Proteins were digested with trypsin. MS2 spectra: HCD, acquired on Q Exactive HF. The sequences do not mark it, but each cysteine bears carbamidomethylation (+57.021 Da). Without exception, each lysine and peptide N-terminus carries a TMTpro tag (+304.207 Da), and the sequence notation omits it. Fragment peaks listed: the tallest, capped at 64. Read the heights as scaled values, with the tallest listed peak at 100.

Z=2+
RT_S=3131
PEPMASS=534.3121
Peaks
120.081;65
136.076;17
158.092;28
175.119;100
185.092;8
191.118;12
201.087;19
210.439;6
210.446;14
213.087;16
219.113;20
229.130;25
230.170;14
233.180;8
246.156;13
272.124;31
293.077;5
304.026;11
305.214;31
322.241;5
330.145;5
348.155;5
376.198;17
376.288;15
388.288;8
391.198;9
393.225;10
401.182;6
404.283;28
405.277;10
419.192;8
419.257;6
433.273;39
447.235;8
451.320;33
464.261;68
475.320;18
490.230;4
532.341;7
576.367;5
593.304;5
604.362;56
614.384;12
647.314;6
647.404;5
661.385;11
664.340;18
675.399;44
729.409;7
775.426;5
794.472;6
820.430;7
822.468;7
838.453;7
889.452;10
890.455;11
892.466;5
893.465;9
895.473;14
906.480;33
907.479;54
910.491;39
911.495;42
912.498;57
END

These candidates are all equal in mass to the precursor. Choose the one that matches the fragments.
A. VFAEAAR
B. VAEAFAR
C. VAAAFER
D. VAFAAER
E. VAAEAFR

Best fit: B
Count the b and y ions that match: 5 for A, 11 for B, 5 for C, 5 for D and 7 for E.

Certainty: 99%
Peaks accounted for:
175.12 y_1+
464.26 y_4+
120.08 immonium F
604.36 b_3+
675.40 b_4+
305.21 cleaved tag
272.12 int AEA
404.28 b_1+
158.09 y_1-NH3+
229.13 y_2-NH3+
219.11 int AF
201.09 int AE
475.32 b_2+
664.34 y_6+
376.20 y_3-NH3+
376.29 a_1+
246.16 y_2+
191.12 int AF-CO
393.23 y_3+
419.19 int AEAF
447.24 y_4-NH3+
822.47 b_5+
647.31 y_6-NH3+
794.47 a_5+
348.16 int EAF
647.40 a_4+
593.30 y_5+
576.37 a_3+
330.15 int EAF-H2O